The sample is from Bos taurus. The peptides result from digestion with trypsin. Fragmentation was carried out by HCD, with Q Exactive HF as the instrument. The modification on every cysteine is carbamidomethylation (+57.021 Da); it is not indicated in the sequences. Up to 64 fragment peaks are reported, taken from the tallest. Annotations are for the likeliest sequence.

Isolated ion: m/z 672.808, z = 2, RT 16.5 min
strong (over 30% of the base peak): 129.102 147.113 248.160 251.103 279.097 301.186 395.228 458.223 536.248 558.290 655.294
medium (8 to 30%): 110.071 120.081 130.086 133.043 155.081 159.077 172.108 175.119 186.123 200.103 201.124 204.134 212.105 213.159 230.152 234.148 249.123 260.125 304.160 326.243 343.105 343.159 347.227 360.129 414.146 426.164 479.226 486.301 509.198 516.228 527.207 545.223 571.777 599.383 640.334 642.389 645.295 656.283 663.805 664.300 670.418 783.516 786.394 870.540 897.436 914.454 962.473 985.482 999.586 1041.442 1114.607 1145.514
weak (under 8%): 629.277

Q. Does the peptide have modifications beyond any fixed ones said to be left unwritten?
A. None to report.

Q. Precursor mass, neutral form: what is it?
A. Neutral mass = 2 × (m/z − 1.00728) = 1343.601 Da.

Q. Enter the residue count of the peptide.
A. Length: 12 residues.

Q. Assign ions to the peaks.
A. 147.113 = y1, 479.226 = y4, 536.248 = y5, 786.394 = y7, 914.454 = y8, 985.482 = y9, 1145.514 = y10, 200.103 = b2, 360.129 = b3, 129.102 = y1-H2O, 130.086 = y1-NH3, 656.283 = y6-NH3, 897.436 = y8-NH3, 343.105 = b3-NH3, 414.146 = b4-NH3, 655.294 = b6-NH3, 172.108 = a2, 663.805 = p-H2O 2+, 664.300 = p-NH3 2+, 110.071 = immonium H, 133.043 = immonium C(cam)

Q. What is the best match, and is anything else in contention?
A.
1. QACAQLHGNSMK (confident)